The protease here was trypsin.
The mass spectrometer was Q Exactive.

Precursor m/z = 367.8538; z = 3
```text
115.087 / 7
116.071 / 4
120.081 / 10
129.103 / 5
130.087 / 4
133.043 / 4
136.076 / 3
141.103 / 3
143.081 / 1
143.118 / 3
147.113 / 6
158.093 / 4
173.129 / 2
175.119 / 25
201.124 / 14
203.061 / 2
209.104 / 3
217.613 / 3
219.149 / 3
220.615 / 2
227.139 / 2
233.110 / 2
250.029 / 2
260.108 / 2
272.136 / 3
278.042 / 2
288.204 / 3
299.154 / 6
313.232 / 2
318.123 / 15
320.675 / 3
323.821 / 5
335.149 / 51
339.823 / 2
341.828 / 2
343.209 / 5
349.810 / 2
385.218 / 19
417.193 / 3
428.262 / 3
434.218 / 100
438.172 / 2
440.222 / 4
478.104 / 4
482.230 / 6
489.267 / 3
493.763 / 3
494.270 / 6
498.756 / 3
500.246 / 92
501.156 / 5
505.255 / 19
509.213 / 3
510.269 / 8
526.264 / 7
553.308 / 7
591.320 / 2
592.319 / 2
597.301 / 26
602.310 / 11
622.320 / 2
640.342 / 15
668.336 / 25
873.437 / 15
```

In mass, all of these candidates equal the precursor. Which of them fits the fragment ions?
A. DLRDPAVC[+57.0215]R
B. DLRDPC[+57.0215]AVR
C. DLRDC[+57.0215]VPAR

Answer: A, DLRDPAVC[+57.0215]R.

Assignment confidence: almost certain
Peaks accounted for:
175.119 y1
335.149 y2
434.218 y3
217.613 y3^2
505.255 y4
602.310 y5
873.437 y7
493.763 y8^2
385.218 b3
500.246 b4
597.301 b5
299.154 b5^2
668.336 b6
158.093 y1-17
318.123 y2-17
417.193 y3-17
201.124 a2
640.342 a6
260.108 internal-VC[+57.0215]
272.136 internal-RD
440.222 internal-RDPA
133.043 Imm-C(cam)